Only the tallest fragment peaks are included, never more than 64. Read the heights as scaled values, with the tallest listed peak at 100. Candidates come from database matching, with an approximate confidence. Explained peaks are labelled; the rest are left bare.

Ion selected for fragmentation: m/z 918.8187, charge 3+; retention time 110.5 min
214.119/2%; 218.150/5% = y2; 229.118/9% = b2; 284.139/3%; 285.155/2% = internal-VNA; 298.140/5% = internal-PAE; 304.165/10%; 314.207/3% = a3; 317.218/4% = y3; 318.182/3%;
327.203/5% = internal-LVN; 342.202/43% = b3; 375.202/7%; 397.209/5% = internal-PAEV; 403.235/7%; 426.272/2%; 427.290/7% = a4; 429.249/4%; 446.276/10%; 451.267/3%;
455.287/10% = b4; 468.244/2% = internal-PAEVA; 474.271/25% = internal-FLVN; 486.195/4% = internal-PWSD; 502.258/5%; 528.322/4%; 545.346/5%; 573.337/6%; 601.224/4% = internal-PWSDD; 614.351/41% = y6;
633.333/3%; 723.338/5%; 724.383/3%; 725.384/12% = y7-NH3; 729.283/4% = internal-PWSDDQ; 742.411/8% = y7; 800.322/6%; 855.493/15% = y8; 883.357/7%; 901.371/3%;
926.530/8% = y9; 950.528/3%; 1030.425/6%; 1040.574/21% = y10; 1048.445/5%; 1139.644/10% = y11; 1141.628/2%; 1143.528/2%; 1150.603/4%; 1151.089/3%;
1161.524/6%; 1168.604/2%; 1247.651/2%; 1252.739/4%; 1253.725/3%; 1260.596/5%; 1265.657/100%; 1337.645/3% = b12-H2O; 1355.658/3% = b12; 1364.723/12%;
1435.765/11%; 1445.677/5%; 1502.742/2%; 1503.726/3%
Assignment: IDIIPWSDDQATFLVNALQPAEVAK (very strong)
Modified residues: none; Calculated mass: 2753.4276 Da; Error: +2.4 ppm; Backbone bonds with an ion: 12 of 24

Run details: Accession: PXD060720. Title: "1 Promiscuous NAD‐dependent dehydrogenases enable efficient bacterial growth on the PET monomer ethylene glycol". Source organism: Paracoccus denitrificans SD1. The sample: material: cells. Digestion of the proteins employed trypsin. How were the spectra acquired? On Orbitrap Exploris 480, using HCD.